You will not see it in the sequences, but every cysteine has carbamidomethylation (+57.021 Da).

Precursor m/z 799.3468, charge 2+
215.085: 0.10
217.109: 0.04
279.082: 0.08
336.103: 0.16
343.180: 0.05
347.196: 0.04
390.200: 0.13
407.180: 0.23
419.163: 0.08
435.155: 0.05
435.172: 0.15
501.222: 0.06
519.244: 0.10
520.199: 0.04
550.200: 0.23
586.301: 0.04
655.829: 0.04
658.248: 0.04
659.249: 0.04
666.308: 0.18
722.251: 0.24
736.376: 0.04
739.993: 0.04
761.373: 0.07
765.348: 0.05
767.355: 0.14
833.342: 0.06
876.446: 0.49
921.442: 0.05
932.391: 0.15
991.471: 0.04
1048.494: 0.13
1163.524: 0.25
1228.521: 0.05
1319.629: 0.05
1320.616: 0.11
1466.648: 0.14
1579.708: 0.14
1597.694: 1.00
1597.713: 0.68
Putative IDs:
- MM[Oxidation]GVDGDPLFENEK (60%)
- M[Oxidation]MGVDGDPLFENEK (40%)
Peak annotations, taking the likeliest candidate: 1597.694: p, 876.446: y_7, 1163.524: y_10, 722.251: b_7, 407.180: a_4, 550.200: b_5, 666.308: y_5, 336.103: b_3, 435.172: b_4, 932.391: b_9, 1466.648: y_13, 1048.494: y_9, 390.200: y_3, 215.085: b_2-CH4SO, 519.244: y_4, 419.163: int(M[Oxidation]GVD), 279.082: b_2, 761.373: y_6-H2O, 501.222: y_4-H2O, 1319.629: y_12, 991.471: y_8, 658.248: b_7-CH4SO

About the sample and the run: The sample analysed here came from Caulobacter vibrioides NA1000. The digesting enzyme was trypsin. The data come from timsTOF Pro.